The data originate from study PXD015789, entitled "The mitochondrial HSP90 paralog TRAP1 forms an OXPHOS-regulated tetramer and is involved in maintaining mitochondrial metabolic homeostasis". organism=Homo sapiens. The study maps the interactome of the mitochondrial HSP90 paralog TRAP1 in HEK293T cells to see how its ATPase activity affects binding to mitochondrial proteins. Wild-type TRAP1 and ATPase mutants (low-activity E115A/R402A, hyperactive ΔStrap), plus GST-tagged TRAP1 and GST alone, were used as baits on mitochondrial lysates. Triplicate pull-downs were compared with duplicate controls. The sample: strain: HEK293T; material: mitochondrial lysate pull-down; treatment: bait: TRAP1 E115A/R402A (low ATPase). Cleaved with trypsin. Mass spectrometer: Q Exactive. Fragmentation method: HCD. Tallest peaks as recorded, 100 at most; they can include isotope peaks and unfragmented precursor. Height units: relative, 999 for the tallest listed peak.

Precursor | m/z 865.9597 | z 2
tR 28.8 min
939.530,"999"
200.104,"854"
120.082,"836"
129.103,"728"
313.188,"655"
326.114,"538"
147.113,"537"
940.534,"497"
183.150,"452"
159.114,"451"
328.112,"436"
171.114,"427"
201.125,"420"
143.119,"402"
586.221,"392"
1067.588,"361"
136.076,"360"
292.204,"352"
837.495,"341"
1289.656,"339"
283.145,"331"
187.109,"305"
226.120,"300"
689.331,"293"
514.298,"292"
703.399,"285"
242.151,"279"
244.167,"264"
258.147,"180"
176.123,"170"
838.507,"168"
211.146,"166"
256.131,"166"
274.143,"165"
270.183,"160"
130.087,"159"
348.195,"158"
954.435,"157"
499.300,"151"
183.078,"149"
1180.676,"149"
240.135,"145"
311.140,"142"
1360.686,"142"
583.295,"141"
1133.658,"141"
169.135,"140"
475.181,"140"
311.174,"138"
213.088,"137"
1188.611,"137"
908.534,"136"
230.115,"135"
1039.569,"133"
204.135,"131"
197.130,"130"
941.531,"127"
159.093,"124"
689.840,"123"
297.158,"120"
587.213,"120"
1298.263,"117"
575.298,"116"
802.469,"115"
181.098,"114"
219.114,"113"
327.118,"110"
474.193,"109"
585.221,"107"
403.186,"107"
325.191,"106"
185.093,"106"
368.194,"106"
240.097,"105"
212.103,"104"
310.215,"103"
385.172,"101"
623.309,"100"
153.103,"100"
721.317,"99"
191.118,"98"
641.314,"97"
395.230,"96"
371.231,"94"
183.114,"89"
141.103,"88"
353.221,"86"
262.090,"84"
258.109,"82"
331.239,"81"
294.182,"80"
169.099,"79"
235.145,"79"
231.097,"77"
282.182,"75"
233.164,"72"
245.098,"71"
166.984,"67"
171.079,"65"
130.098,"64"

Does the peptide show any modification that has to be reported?
No, none to report.

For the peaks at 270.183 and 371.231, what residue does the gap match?
Subtraction gives 101.048, which matches the residue mass of threonine (T) (101.048).

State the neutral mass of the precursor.
It comes to 1729.905 Da, via (m/z − 1.00728) × 2.

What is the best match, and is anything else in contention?
GIVTATEQEVKEDIAK, 99%

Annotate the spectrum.
y_1-H2O 129.103
y_1-NH3 130.087
a_2 143.119
y_1 147.113
b_2-H2O 153.103
b_2 171.114
y_2-NH3 201.125
b_3 270.183
y_3 331.239
b_4-H2O 353.221
b_4 371.231
y_5 575.298
y_6 703.399
y_7 802.469
y_10 1188.611
y_11 1289.656
y_12 1360.686

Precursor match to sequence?
Calculation gives m/z 865.9622, hence an error of -2.9 ppm.

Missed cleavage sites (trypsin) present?
1 found, after K11.

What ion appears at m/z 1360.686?
The annotation at m/z 1360.686 is y_12, which stands for the last 12 residues (ATEQEVKEDIAK), charge 1+.

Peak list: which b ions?
b2, b3 and b4.